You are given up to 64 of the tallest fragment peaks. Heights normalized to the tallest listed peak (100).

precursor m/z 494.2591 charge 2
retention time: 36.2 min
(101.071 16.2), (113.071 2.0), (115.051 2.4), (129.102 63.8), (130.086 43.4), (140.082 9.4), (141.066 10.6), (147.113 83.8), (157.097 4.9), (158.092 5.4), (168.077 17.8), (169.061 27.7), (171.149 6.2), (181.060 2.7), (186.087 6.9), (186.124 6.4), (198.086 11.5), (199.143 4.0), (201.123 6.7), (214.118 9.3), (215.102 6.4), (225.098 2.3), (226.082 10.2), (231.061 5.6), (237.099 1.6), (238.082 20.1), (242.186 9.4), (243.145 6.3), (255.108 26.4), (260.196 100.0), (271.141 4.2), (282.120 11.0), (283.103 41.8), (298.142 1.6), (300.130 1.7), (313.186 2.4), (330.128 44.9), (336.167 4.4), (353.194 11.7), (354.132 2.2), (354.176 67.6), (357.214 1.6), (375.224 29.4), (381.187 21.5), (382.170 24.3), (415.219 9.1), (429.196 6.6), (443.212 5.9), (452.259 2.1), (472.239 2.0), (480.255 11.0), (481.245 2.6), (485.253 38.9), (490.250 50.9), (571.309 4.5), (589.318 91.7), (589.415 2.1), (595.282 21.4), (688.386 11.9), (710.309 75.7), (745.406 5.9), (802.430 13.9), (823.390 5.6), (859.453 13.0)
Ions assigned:
147.113,y1+ +K
260.196,y2+ +I
375.224,y3+ +D
490.250,y4+ +D
589.318,y5+ +V
688.386,y6+ +V
745.406,y7+ +G
802.430,y8+ +G
859.453,y9+ +G
186.087,b2+ +QG
300.130,b4+ +GG
129.102,y1-H2O+
130.086,y1-NH3+
242.186,y2-H2O+
357.214,y3-H2O+
472.239,y4-H2O+
571.309,y5-H2O+
168.077,b2-H2O+
169.061,b2-NH3+
225.098,b3-H2O+
226.082,b3-NH3+
282.120,b4-H2O+
283.103,b4-NH3+
381.187,b5-H2O+
382.170,b5-NH3+
480.255,b6-H2O+
595.282,b7-H2O+
710.309,b8-H2O+
823.390,b9-H2O+
101.071,a1+
158.092,a2+
485.253,prec-H2O++
115.051,int(GG)
157.097,int(GV)
171.149,int(VV-CO)
199.143,int(VV)
214.118,int(GGV)
215.102,int(VD)
231.061,int(DD)
271.141,int(GGGV)
313.186,int(GGVV)
330.128,int(VDD)
429.196,int(VVDD)
443.212,int(VDDI)
Interpretation: QGGGVVDDIK
Confidence in the match: 0.99
Modifications: none
Formula: C41H70N12O16
Precursor mass error: +0.4 ppm
Bonds covered: 9 of 9
Precursor neutral mass: 986.504 Da
Order not fixed by the main ion series: none

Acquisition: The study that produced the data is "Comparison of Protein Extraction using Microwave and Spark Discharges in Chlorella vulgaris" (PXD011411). Organism(s): Chlorella vulgaris. Conditions of this sample: material: whole cells; treatment: spark discharge; extract: pellet; time: directly processed. enzyme=trypsin. Mass spectrometer Q Exactive, fragmentation HCD.